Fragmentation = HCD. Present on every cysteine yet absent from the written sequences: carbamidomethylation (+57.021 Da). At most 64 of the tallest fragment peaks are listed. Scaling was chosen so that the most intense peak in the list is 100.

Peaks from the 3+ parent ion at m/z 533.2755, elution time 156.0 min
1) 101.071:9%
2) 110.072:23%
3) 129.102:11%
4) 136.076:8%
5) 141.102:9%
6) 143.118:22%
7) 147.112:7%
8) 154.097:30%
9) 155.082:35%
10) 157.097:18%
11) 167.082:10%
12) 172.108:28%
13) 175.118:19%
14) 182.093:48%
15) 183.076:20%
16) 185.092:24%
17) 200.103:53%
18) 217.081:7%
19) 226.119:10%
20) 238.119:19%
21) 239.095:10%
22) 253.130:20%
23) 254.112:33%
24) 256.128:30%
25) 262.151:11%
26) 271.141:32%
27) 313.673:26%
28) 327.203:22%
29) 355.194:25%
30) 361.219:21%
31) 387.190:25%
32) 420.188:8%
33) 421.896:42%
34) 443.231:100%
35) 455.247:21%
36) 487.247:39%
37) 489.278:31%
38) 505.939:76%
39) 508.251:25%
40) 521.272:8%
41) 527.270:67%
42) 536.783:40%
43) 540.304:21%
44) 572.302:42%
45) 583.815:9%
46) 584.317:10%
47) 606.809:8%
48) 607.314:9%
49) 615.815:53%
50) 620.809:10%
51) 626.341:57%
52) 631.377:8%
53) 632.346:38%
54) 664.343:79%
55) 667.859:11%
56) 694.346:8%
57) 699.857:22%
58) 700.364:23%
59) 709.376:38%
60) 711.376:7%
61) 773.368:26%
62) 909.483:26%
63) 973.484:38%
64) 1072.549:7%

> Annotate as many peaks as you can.
175.118 is y1 +R | 262.151 is y2 +S | 361.219 is y3 +V | 489.278 is y4 +Q | 626.341 is y5 +H | 313.673 is y5++ | 773.368 is y6 +M[+15.9949] | 387.190 is y6++ | 973.484 is y8 +SI | 487.247 is y8++ | 1072.549 is y9 +V | 536.783 is y9++ | 572.302 is y10++ +A | 615.815 is y11++ +S | 664.343 is y12++ +P | 443.231 is y12+++ | 699.857 is y13++ +A | 200.103 is b2 +QA | 271.141 is b3 +A | 709.376 is y6-CH4SO | 909.483 is y8-CH4SO | 455.247 is y8-CH4SO++ | 540.304 is y10-CH4SO++ | 583.815 is y11-CH4SO++ | 606.809 is y11-H2O++ | 632.346 is y12-CH4SO++ | 667.859 is y13-CH4SO++ | 182.093 is b2-H2O | 183.076 is b2-NH3 | 253.130 is b3-H2O | 254.112 is b3-NH3 | 508.251 is b6-H2O | 607.314 is b7-H2O | 694.346 is b8-H2O | 101.071 is a1 | 172.108 is a2 | 527.270 is p-H2O+++ | 157.097 is int(PS-CO) | 167.082 is int(PS-H2O) | 185.092 is int(PS) | 238.119 is int(APS-H2O) | 256.128 is int(APS) | 110.072 is imm H | 584.317 is y11-CH4SO++ M+1 | 700.364 is y13++ M+1

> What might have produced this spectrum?
QAAPSAVSIM[+15.9949]HQVSR
Match probability: 99%